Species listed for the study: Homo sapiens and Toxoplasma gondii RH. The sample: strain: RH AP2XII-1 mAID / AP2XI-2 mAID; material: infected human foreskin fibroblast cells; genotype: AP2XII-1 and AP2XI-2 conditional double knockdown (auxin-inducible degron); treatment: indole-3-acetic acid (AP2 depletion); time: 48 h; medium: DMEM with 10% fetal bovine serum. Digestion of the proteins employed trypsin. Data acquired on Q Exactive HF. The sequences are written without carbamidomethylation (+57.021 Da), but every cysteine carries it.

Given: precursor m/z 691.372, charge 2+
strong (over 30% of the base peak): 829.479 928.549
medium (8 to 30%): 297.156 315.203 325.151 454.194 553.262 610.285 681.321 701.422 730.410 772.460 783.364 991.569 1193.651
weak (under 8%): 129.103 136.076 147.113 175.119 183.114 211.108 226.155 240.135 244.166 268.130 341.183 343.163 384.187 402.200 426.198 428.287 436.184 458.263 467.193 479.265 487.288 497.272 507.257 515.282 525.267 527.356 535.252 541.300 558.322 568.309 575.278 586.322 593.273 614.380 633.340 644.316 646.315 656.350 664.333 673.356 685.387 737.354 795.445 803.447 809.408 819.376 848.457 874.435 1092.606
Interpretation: (-17.03)-QVGGEVGASSVLAPK
Chance of being right: 0.99
Calculated mass: 1380.7249 Da; Share of listed intensity explained: 68%; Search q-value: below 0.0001; From protein: 60S ribosomal protein L12, putative (BN1205_057810, B9PWY7); Residues: 17-31; Taxon: Toxoplasma gondii; Precursor neutral mass: 1380.729 Da; Order not shown by the fragments: Q1-V2
Fragment ions: 129.10 = y1-18; 147.11 = y1; 183.11 = a2; 211.11 = b2; 226.16 = y2-18; 240.14 = a3; 244.17 = y2; 268.13 = b3; 297.16 = a4; 315.20 = y3; 325.15 = b4; 343.16 = int(VGGE); 426.20 = a5; 428.29 = y4; 436.18 = b5-18; 454.19 = b5; 525.27 = a6; 527.36 = y5; 535.25 = b6-18; 553.26 = b6; 586.32 = y13^2; 610.29 = b7; 681.32 = b8; 701.42 = y7; 772.46 = y8; 829.48 = y9; 928.55 = y10